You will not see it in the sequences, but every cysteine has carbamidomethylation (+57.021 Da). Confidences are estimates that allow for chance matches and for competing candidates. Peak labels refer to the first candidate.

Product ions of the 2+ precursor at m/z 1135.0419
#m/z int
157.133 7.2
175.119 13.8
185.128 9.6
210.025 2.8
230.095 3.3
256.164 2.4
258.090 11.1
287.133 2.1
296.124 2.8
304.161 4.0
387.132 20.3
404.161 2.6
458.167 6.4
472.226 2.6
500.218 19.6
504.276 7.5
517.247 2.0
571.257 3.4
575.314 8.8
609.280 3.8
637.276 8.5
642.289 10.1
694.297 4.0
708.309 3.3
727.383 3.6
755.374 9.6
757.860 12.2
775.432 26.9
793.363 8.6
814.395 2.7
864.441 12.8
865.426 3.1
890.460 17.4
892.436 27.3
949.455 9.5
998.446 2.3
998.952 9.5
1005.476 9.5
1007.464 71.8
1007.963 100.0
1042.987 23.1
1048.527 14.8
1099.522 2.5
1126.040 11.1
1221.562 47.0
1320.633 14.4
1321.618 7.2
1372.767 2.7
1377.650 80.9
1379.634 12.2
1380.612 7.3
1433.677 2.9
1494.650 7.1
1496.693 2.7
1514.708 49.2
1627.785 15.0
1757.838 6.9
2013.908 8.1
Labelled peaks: y(18)²⁺ 13C (1007.96), y(13) (1377.65), y(18)²⁺ (1007.46), y(14) (1514.71), y(11) (1221.56), b(8) (892.44), y(7) (775.43), y(19)²⁺ (1042.99), internal PCE (387.13), internal PCEL (500.22), y(8) (890.46), y(15) (1627.79), b(10) (1048.53), y(12) (1320.63), y(1) (175.12), a(8) (864.44), y(14)²⁺ (757.86), b(13) (1379.63), internal PC (258.09), precursor-H2O²⁺ (1126.04), b(6) (642.29), b(7) (755.37), b(2) (185.13), y(9) (1005.48), b(9) (949.46), y(18)-NH3²⁺ (998.95), y(5) (575.31), internal PCELH (637.28), y(18) (2013.91), y(4) (504.28), a(2) (157.13), b(14) (1494.65), internal APCE (458.17), internal PCELHG (694.30), y(2) (304.16), a(7) (727.38), internal PC-CO (230.10), y(15)²⁺ (814.40), y(14)-H2O (1496.69), y(20)²⁺ (1099.52), b(3) (256.16), y(18)-H2O²⁺ (998.45), y(2)-NH3 (287.13)
Shortlist:
* ALAPCELHGVSEDDSIASIER [very high]
Molecular formula: C94H153N27O36S; Monoisotopic mass: 2268.0692 Da; Share of listed intensity explained: 92%; Backbone bonds with an ion: 15 of 20; Protein match: 5-aminovalerate aminotransferase DavT (davT, Q9I6M4); Neutral mass: 2268.069 Da; Order taken from the database: P4-E6, S11-E12, S15-I16, S18-I19

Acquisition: Species of origin: Pseudomonas aeruginosa PAO1. Sample details: strain: PAO1; material: cell lysate; medium: iron-starvation medium. Digestion was done with trypsin. What were the spectra measured on? Q Exactive.